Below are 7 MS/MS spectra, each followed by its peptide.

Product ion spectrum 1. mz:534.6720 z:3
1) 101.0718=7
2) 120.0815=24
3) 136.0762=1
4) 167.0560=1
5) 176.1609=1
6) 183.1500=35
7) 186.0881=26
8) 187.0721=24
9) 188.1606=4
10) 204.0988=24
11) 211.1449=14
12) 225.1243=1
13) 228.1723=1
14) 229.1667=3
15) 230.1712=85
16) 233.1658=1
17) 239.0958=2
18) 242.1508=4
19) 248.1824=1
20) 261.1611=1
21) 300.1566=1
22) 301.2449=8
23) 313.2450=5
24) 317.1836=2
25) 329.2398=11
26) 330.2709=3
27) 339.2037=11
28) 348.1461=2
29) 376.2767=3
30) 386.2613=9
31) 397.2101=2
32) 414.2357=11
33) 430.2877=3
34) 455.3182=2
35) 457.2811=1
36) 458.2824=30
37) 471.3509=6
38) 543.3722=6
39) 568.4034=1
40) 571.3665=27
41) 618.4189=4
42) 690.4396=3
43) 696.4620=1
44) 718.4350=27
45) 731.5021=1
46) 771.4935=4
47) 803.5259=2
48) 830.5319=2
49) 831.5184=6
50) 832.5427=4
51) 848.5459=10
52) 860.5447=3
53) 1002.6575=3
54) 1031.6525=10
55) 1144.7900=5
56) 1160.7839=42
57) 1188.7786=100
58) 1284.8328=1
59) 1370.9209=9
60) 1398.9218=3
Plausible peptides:
- [+229.1629]-VEIFLK[+229.1629]PIQG 0.99
Formula: C71[13C]8H130N14[15N]2O18
Explained intensity: 90%
Bonds covered: 8 of 9
Protein's organism: Cupriavidus necator
Precursor neutral mass: 1600.994 Da
Ions assigned: {"101.0718": "immonium Q", "120.0815": "immonium F", "183.1500": "int(PI-CO)", "186.0881": "y2-H2O", "187.0721": "y2-NH3", "204.0988": "y2", "211.1449": "int(PI)", "230.1712": "intact tag", "233.1658": "int(IF-CO)", "242.1508": "int(IQ)", "261.1611": "int(IF)", "300.1566": "y3-NH3", "301.2449": "a1", "317.1836": "y3", "329.2398": "b1", "339.2037": "int(PIQ)", "397.2101": "y4-NH3", "414.2357": "y4", "430.2877": "a2", "455.3182": "int(K[+229.1629]P)", "458.2824": "b2", "471.3509": "int(LK[+229.1629])", "543.3722": "a3", "568.4034": "int(LK[+229.1629]P)", "571.3665": "b3", "618.4189": "int(FLK[+229.1629])", "690.4396": "a4", "696.4620": "int(K[+229.1629]PIQ)", "718.4350": "b4", "731.5021": "int(IFLK[+229.1629])", "771.4935": "y5", "803.5259": "a5", "831.5184": "b5", "1031.6525": "y7", "1160.7839": "a6", "1188.7786": "b6", "1370.9209": "a8", "1398.9218": "b8"}

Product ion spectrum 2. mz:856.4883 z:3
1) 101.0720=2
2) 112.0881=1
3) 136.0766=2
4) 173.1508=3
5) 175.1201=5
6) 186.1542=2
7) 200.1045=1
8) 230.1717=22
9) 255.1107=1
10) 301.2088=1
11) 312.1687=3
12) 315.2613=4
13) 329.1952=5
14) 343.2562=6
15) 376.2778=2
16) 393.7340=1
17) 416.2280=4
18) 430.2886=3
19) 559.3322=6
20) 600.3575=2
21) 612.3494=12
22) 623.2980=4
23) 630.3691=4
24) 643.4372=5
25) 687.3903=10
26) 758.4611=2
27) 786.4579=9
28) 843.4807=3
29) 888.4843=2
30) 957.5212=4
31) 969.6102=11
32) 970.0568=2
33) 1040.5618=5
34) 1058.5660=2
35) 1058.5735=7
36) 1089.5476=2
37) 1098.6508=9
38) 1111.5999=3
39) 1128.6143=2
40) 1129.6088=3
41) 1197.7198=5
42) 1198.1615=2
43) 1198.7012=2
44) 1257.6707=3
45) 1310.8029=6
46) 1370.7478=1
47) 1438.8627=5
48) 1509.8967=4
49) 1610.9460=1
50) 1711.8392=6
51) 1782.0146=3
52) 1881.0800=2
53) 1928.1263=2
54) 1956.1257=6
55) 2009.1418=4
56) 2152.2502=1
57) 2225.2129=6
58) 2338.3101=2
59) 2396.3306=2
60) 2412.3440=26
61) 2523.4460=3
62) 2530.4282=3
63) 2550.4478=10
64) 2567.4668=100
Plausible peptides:
- [+229.1629]-LSEAGVGNTAQLVEK[+229.1629]PVSPGR 0.99
Formula: C106[13C]8H193N29[15N]2O35
Explained intensity: 76%
Bonds covered: 18 of 20
Protein's organism: Cupriavidus necator
Precursor neutral mass: 2566.443 Da
Ions assigned: {"101.0720": "immonium Q", "112.0881": "immonium R-NH3", "175.1201": "y1", "200.1045": "y4-NH3++", "230.1717": "intact tag", "312.1687": "y3-NH3", "315.2613": "a1", "329.1952": "y3", "343.2562": "b1", "416.2280": "y4", "430.2886": "b2", "559.3322": "b3", "612.3494": "y6", "630.3691": "b4", "687.3903": "b5", "758.4611": "a6", "786.4579": "b6", "843.4807": "b7", "957.5212": "b8", "969.6102": "y7", "970.0568": "b15-NH3++", "1040.5618": "b9-H2O", "1058.5660": "b9", "1098.6508": "y8", "1111.5999": "b10-H2O", "1129.6088": "b10", "1197.7198": "y9", "1257.6707": "b11", "1310.8029": "y10", "1370.7478": "b12", "1438.8627": "y11", "1509.8967": "y12", "1610.9460": "y13", "1782.0146": "y15", "1881.0800": "y16", "1928.1263": "a15", "1956.1257": "b15", "2009.1418": "y18", "2152.2502": "b17", "2225.2129": "y20", "2567.4668": "precursor"}

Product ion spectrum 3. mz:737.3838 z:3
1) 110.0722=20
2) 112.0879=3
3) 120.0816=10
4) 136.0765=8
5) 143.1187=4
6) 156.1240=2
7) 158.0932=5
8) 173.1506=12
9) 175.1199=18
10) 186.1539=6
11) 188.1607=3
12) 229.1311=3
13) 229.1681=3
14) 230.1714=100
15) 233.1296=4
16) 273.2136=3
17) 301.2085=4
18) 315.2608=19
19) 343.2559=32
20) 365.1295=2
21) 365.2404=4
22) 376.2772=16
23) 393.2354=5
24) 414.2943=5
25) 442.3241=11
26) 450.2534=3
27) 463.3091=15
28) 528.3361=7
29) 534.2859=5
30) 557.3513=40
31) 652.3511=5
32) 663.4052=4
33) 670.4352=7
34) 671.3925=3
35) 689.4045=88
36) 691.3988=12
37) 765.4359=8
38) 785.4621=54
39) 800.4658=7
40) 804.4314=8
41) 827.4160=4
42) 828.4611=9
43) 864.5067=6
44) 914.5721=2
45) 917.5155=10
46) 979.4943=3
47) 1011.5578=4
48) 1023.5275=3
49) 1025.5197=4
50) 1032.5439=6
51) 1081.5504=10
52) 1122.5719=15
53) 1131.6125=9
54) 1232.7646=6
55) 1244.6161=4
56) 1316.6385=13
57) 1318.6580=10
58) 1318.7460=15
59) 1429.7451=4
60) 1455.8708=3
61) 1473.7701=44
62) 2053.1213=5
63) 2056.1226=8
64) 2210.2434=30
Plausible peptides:
- [+229.1629]-IANYHPYPPTPWNASPR 0.99
Formula: C101[13C]4H149N26[15N]O26
Explained intensity: 34%
Bonds covered: 9 of 16
Protein's organism: Cupriavidus necator
Precursor neutral mass: 2209.130 Da
Ions assigned: {"110.0722": "immonium H", "112.0879": "immonium R-NH3", "136.0765": "immonium Y", "158.0932": "y1-NH3", "175.1199": "y1", "230.1714": "intact tag", "315.2608": "a1", "343.2559": "b1", "414.2943": "b2", "528.3361": "b3", "663.4052": "a4", "691.3988": "b4", "800.4658": "a5", "827.4160": "y7", "828.4611": "b5", "1025.5197": "y9", "1122.5719": "y10"}

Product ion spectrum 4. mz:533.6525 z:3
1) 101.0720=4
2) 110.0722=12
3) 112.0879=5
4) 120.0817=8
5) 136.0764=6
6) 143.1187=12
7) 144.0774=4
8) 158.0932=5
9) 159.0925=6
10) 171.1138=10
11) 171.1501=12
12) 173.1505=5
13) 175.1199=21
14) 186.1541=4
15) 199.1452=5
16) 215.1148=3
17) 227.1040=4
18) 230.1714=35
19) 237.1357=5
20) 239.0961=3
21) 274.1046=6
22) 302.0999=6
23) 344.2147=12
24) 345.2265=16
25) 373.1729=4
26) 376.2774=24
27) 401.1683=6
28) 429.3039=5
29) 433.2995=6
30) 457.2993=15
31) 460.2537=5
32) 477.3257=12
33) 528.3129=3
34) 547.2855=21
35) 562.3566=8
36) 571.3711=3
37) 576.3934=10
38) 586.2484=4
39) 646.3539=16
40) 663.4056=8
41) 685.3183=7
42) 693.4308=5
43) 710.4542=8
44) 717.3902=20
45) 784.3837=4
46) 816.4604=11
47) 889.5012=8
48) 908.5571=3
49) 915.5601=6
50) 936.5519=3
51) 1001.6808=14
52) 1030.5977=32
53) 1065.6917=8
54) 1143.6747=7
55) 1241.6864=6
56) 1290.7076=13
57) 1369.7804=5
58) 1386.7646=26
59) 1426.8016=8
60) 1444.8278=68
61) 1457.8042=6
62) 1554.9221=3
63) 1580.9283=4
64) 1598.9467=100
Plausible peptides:
- [+229.1629]-NLPRPETWK[+229.1629] 0.90
Formula: C68[13C]8H121N17[15N]2O18
Explained intensity: 34%
Bonds covered: 6 of 8
Protein's organism: Cupriavidus necator
Precursor neutral mass: 1597.936 Da
Ions assigned: {"112.0879": "immonium R-NH3", "159.0925": "immonium W", "230.1714": "intact tag", "344.2147": "b1", "376.2774": "y1", "429.3039": "a2", "457.2993": "b2", "562.3566": "y2", "663.4056": "y3", "693.4308": "b4-NH3", "710.4542": "b4", "889.5012": "y5", "908.5571": "a6", "936.5519": "b6", "1598.9467": "precursor"}

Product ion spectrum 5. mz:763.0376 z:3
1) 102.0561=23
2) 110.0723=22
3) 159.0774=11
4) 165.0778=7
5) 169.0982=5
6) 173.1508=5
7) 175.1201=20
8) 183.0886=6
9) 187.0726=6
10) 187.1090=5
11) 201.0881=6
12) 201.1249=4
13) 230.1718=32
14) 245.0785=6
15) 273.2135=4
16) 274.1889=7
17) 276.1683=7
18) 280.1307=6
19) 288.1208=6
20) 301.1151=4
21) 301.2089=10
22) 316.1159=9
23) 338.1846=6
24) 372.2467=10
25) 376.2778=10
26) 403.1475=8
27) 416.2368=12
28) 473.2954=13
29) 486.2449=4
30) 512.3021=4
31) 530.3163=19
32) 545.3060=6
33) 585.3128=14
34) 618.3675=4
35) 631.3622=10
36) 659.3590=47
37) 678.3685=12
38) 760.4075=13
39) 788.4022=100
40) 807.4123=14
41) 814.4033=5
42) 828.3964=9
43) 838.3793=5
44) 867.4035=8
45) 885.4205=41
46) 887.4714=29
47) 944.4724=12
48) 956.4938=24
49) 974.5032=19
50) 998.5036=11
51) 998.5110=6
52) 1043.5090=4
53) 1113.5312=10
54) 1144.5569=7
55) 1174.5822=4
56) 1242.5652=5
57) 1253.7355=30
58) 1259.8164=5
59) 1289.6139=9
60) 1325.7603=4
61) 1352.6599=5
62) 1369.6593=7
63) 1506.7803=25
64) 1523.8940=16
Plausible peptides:
- [+229.1629]-GYIDEHAQTGTAGPDAAIDR 0.90
Formula: C94[13C]4H152N27[15N]O35
Explained intensity: 19%
Bonds covered: 8 of 19
Protein's organism: Cupriavidus necator
Precursor neutral mass: 2286.091 Da
Ions assigned: {"102.0561": "immonium E", "110.0723": "immonium H", "175.1201": "y1", "230.1718": "intact tag", "545.3060": "y5", "678.3685": "b4", "807.4123": "b5", "814.4033": "y8", "944.4724": "b6", "1043.5090": "y11", "1144.5569": "y12"}

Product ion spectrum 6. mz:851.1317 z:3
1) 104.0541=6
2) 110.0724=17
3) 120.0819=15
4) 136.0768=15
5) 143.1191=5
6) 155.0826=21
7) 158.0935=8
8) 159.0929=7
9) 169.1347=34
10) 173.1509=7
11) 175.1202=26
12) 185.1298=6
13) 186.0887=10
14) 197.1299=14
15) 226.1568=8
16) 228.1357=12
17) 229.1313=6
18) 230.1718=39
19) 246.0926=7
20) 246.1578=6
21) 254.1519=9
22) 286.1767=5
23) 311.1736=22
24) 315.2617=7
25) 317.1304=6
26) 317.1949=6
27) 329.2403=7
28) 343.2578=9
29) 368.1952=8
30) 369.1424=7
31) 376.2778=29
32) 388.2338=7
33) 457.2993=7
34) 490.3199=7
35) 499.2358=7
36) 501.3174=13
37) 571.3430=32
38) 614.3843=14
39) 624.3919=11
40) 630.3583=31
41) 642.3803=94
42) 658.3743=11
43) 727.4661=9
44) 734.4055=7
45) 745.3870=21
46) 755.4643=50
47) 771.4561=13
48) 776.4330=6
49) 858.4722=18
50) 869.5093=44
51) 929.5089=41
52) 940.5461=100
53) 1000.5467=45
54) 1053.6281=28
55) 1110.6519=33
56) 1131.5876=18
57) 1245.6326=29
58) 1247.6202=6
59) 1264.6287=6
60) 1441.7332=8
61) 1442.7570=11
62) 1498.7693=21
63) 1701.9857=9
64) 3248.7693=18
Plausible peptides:
- [+229.1629]-INNAINALGPVNMAALDELAAAR 0.99
Formula: C107[13C]4H188N31[15N]O34S
Explained intensity: 79%
Bonds covered: 21 of 22
Protein's organism: Cupriavidus necator
Precursor neutral mass: 2550.373 Da
Ions assigned: {"104.0541": "immonium M", "155.0826": "int(GP)", "158.0935": "y1-NH3", "169.1347": "int(PV-CO)", "175.1202": "y1", "185.1298": "int(AI)", "186.0887": "int(NA)", "197.1299": "int(PV)", "228.1357": "int(IN)", "229.1313": "y2-NH3", "230.1718": "intact tag", "246.0926": "int(NM)", "246.1578": "y2", "254.1519": "int(GPV)", "311.1736": "int(PVN)", "315.2617": "a1", "317.1304": "int(NMA)", "317.1949": "y3", "343.2578": "b1", "368.1952": "int(GPVN)", "388.2338": "y4", "457.2993": "b2", "501.3174": "y5", "571.3430": "b3", "614.3843": "a4", "630.3583": "y6", "642.3803": "b4", "727.4661": "a5", "745.3870": "y7", "755.4643": "b5", "858.4722": "y8", "869.5093": "b6", "929.5089": "y9", "940.5461": "b7", "1000.5467": "y10", "1053.6281": "b8", "1110.6519": "b9", "1131.5876": "y11", "1245.6326": "y12", "1498.7693": "y15"}

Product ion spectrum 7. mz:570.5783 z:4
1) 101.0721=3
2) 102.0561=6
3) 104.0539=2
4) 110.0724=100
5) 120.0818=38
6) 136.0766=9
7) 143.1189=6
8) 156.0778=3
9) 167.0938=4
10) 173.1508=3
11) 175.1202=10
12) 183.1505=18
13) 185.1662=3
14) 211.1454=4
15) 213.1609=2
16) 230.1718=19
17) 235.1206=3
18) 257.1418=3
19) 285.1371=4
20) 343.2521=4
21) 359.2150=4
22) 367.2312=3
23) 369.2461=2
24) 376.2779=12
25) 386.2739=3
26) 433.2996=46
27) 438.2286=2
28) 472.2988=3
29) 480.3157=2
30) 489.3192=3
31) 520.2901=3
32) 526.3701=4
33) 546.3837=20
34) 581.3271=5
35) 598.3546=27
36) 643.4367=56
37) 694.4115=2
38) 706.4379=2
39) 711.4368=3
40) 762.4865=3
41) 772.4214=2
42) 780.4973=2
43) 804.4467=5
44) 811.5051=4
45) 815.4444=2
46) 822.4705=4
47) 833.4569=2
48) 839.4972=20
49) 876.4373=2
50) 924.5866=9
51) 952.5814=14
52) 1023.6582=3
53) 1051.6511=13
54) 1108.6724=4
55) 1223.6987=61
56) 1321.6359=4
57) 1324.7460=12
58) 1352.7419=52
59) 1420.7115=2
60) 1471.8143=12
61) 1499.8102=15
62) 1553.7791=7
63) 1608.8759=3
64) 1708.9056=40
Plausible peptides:
- [+229.1629]-RPDIQIVGDEFHPIGK[+229.1629] 0.99
Formula: C98[13C]8H169N25[15N]2O28
Explained intensity: 81%
Bonds covered: 14 of 15
Protein's organism: Cupriavidus necator
Precursor neutral mass: 2278.284 Da
Ions assigned: {"101.0721": "immonium Q", "102.0561": "immonium E", "110.0724": "immonium H", "120.0818": "immonium F", "183.1505": "int(PI-CO)", "185.1662": "int(IV-CO)", "211.1454": "int(PI)", "213.1609": "int(IV)", "230.1718": "intact tag", "235.1206": "int(HP)", "257.1418": "int(FH-CO)", "285.1371": "int(FH)", "376.2779": "y1", "386.2739": "b1", "433.2996": "y2", "520.2901": "y7-NH3++", "546.3837": "y3", "581.3271": "b3-NH3", "598.3546": "b3", "643.4367": "y4", "694.4115": "b4-NH3", "711.4368": "b4", "780.4973": "y5", "811.5051": "a5", "822.4705": "b5-NH3", "839.4972": "b5", "924.5866": "a6", "952.5814": "b6", "1023.6582": "a7", "1051.6511": "b7", "1108.6724": "b8", "1223.6987": "b9", "1324.7460": "a10", "1352.7419": "b10", "1471.8143": "a11", "1499.8102": "b11"}

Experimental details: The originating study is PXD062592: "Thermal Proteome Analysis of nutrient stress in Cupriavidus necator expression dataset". The sample was prepared from Cupriavidus necator H16. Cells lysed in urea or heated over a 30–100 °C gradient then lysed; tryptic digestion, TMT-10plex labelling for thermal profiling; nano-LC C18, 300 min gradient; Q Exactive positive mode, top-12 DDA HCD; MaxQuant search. Protease for the digest: trypsin. MS used: Q Exactive. Fragment m/z values are singly charged equivalents where a charge could be assigned, and as recorded otherwise.